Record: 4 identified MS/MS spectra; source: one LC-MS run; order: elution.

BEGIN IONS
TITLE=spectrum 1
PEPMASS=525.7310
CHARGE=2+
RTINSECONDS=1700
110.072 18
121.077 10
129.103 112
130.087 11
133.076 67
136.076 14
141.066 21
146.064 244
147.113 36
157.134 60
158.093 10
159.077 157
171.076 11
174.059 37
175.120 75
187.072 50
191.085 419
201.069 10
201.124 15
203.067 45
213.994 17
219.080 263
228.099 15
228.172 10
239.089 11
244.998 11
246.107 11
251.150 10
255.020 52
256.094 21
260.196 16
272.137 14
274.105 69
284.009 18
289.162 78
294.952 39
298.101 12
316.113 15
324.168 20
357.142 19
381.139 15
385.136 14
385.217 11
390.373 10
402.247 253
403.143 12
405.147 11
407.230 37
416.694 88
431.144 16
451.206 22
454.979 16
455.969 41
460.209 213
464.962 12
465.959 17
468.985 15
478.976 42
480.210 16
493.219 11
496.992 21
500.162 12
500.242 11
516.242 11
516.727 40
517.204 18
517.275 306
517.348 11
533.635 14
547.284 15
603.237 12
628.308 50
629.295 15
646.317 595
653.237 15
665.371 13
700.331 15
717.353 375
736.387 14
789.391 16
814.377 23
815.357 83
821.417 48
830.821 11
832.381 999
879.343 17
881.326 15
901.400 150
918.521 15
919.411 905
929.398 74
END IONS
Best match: MSN[Deamidated]AEDLNR
Probability correct: 99%
Error: +2.5 ppm
Annotation: y1-NH3 = 158.093 | N[Deamidated]A-CO internal = 159.077 | y1 = 175.120 | N[Deamidated]A internal = 187.072 | a2 = 191.085 | b2-H2O = 201.069 | SN[Deamidated] internal = 203.067 | b2 = 219.080 | SN[Deamidated]A-H2O internal = 256.094 | y2-NH3 = 272.137 | SN[Deamidated]A internal = 274.105 | y2 = 289.162 | N[Deamidated]AE-H2O internal = 298.101 | N[Deamidated]AE internal = 316.113 | y3-NH3 = 385.217 | y3 = 402.247 | SN[Deamidated]AE internal = 403.143 | b4 = 405.147 | y7²⁺ = 416.694 | N[Deamidated]AED internal = 431.144 | y8-H2O²⁺ = 451.206 | y8²⁺ = 460.209 | y4-NH3 = 500.242 | parent-H2O²⁺ = 516.727 | y4 = 517.275 | y5-H2O = 628.308 | y5-NH3 = 629.295 | y5 = 646.317 | y6-NH3 = 700.331 | y6 = 717.353 | y7-H2O = 814.377 | y7-NH3 = 815.357 | y7 = 832.381 | y8-H2O = 901.400 | y8 = 919.411

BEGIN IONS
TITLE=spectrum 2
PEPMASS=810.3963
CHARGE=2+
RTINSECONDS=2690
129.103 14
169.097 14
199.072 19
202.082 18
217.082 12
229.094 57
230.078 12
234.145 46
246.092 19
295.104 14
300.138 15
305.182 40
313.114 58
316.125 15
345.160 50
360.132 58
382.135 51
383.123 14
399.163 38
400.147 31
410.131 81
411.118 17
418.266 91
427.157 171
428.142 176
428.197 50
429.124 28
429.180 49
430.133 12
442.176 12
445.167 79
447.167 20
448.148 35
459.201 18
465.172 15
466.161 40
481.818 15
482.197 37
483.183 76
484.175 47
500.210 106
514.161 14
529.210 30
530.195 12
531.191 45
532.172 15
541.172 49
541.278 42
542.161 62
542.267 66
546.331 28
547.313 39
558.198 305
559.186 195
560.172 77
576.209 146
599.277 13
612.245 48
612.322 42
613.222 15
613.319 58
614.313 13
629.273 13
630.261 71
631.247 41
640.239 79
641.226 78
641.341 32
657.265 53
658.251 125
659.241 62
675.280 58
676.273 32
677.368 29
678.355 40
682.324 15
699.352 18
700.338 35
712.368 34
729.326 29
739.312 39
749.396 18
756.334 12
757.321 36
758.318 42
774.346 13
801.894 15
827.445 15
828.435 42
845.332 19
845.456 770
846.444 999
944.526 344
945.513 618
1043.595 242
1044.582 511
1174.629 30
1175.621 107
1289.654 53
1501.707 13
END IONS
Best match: ESNNMVVPAMQ[Deamidated]LASK
Probability correct: 98%
Error: +5.3 ppm
Annotation: y1-H2O = 129.103 | PA internal = 169.097 | b2-H2O = 199.072 | SN internal = 202.082 | b2 = 217.082 | NN internal = 229.094 | y2 = 234.145 | NM internal = 246.092 | PAM internal = 300.138 | y3 = 305.182 | b3-H2O = 313.114 | SNN internal = 316.125 | NMV internal = 345.160 | NNM internal = 360.132 | y4 = 418.266 | b4-H2O = 427.157 | b4-NH3 = 428.142 | PAMQ[Deamidated] internal = 429.180 | b4 = 445.167 | SNNM internal = 447.167 | NNMV internal = 459.201 | PAMQ[Deamidated]L internal = 542.267 | y5 = 547.313 | b5-H2O = 558.198 | b5-NH3 = 559.186 | b5 = 576.209 | b6-H2O = 657.265 | b6-NH3 = 658.251 | b6 = 675.280 | y6 = 678.355 | y7 = 749.396 | b7-H2O = 756.334 | b7-NH3 = 757.321 | b7 = 774.346 | parent-NH3²⁺ = 801.894 | y8-H2O = 828.435 | y8 = 846.444 | y9 = 945.513 | y10 = 1044.582 | y11 = 1175.621 | y12 = 1289.654

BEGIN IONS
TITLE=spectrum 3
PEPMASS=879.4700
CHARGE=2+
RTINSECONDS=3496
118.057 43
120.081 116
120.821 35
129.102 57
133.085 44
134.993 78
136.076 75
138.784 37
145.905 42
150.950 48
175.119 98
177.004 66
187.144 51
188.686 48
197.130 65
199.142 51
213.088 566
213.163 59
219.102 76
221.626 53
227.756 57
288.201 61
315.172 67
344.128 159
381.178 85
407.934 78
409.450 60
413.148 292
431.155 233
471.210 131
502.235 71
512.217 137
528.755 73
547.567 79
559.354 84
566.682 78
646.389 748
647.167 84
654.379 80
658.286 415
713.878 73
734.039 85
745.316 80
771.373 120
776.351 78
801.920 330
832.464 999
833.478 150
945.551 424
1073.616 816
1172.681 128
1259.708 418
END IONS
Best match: [Acetyl]-IPDMSVQLWSSALLR
Probability correct: 99%
Error: +4.1 ppm
Annotation: y1 = 175.119 | PD internal = 213.088 | y2 = 288.201 | PDM internal = 344.128 | y5 = 559.354 | y6 = 646.389 | PDMSVQ internal = 658.286 | y14²⁺ = 801.920 | y7 = 832.464 | y8 = 945.551 | y9 = 1073.616 | y10 = 1172.681 | y11 = 1259.708

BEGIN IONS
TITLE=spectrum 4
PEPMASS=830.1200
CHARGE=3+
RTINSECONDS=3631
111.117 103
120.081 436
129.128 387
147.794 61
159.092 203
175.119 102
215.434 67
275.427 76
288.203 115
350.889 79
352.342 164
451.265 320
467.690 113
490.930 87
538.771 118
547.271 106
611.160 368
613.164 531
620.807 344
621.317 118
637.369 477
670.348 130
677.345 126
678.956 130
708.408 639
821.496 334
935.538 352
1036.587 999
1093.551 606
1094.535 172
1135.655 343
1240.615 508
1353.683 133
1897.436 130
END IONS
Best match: LTNHQELWAFIVTNLASVYIR
Probability correct: 99%
Error: +4.3 ppm
Annotation: F immonium = 120.081 | W immonium = 159.092 | y1 = 175.119 | y2 = 288.203 | y3 = 451.265 | b9-NH3²⁺ = 538.771 | b9²⁺ = 547.271 | b10²⁺ = 620.807 | y5 = 637.369 | b11²⁺ = 677.345 | y6 = 708.408 | y7 = 821.496 | y8 = 935.538 | y9 = 1036.587 | b9 = 1093.551 | y10 = 1135.655 | b10 = 1240.615 | b11 = 1353.683

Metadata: The origin of the sample is Homo sapiens. The digestion used trypsin. Fragmentation method: HCD.